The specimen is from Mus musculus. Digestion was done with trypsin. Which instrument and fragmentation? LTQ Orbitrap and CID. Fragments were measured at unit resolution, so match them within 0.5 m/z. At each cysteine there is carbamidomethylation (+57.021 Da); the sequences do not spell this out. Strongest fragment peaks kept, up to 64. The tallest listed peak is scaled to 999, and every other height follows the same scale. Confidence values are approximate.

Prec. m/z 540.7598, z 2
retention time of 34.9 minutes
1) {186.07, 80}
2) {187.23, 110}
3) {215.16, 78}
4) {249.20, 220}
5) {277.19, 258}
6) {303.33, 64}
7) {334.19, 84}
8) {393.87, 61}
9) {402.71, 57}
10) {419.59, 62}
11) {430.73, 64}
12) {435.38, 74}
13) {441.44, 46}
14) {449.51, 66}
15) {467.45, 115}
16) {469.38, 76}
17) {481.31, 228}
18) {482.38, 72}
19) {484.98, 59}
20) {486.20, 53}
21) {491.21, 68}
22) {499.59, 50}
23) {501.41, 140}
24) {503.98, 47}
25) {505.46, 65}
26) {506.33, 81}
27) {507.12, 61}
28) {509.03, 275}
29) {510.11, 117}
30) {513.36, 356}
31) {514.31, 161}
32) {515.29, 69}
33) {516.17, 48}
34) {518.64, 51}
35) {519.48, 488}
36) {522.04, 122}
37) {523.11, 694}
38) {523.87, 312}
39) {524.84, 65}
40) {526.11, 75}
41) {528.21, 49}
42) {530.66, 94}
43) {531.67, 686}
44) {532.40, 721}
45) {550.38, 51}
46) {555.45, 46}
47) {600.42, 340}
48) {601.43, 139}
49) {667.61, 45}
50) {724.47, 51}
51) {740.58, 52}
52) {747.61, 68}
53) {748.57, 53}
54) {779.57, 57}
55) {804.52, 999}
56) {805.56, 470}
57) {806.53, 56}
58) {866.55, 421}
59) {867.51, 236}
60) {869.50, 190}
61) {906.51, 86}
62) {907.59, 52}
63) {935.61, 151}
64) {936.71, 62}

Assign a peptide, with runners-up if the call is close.
FEGM[+15.9949]SPLQR [almost certain]

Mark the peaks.
  804.52 y(7)
  531.67 precursor-H2O^2
  805.56 y(7) iso1
  513.36 y(4)
  600.42 y(5)
  277.19 b(2)
  481.31 b(4)
  249.20 a(2)
  514.31 y(4) iso1
  601.43 y(5) iso1
  467.45 y(8)^2
  906.51 b(8)
  334.19 b(3)
  482.38 b(4) iso1
  303.33 y(2)
  907.59 b(8) iso1

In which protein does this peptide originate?
BolA-like protein 1 (Bola1, Q9D8S9), residues 77 to 85.

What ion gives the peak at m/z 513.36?
That's y(4) at m/z 513.36, in other words the last 4 residues (PLQR), charge 1+.

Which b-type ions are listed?
b2, b3, b4 and b8.